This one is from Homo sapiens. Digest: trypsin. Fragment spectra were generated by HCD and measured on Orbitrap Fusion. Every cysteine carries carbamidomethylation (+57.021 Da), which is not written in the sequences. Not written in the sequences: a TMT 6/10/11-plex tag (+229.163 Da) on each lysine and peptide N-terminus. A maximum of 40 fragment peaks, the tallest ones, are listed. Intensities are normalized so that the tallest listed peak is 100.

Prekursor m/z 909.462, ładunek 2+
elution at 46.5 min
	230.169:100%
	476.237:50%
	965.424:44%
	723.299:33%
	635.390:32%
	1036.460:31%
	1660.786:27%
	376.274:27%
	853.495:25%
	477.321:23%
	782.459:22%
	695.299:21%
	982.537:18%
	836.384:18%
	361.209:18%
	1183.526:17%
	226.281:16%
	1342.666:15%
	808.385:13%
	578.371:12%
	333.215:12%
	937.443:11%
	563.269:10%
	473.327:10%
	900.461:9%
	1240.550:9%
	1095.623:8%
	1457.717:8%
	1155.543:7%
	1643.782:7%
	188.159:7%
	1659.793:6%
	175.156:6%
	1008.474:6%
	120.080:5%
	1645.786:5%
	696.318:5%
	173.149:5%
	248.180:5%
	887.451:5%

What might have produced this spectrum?
MDSCIEAFGTTK [0.99]

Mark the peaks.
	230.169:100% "intact tag"
	476.237:50% "b2"
	965.424:44% "b6"
	723.299:33% "b4"
	635.390:32% "y4"
	1036.460:31% "b7"
	1660.786:27% "?"
	376.274:27% "y1"
	853.495:25% "y6"
	477.321:23% "y2"
	782.459:22% "y5"
	695.299:21% "a4"
	982.537:18% "y7"
	836.384:18% "b5"
	361.209:18% "b1"
	1183.526:17% "b8"
	226.281:16% "?"
	1342.666:15% "?"
	808.385:13% "a5"
	578.371:12% "y3"
	333.215:12% "a1"
	937.443:11% "?"
	563.269:10% "b3"
	473.327:10% "?"
	900.461:9% "precursor-H2O^2"
	1240.550:9% "b9"
	1095.623:8% "y8"
	1457.717:8% "y11"
	1155.543:7% "?"
	1643.782:7% "?"
	188.159:7% "?"
	1659.793:6% "?"
	175.156:6% "?"
	1008.474:6% "?"
	120.080:5% "immonium F"
	1645.786:5% "?"
	696.318:5% "?"
	173.149:5% "?"
	248.180:5% "?"
	887.451:5% "?"

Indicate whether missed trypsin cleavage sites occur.
No missed cleavages.

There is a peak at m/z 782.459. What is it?
That peak, m/z 782.459, is y5: the last 5 residues (FGTTK), charge 1+.